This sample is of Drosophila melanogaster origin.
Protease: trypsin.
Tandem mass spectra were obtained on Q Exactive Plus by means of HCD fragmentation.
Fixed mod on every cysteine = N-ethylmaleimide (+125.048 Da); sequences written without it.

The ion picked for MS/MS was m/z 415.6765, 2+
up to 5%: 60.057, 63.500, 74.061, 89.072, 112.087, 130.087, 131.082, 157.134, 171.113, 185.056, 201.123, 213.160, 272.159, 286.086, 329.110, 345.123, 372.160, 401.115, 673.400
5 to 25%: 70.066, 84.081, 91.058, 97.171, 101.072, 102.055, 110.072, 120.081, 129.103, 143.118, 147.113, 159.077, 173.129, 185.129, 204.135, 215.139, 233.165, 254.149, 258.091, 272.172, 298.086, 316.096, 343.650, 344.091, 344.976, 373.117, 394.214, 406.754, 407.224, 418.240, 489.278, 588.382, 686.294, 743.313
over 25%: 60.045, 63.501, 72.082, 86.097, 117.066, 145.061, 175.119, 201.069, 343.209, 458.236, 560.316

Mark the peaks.
* 175.119 = y1
* 343.209 = y3
* 458.236 = y4
* 686.294 = y5
* 343.650 = y5++
* 743.313 = y6
* 372.160 = y6++
* 145.061 = b2
* 373.117 = b3
* 60.045 = a1
* 117.066 = a2
* 345.123 = a3
* 401.115 = int(GCD)
* 70.066 = imm P
* 112.087 = imm R-NH3

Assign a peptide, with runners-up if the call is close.
SGCDPAR (99%)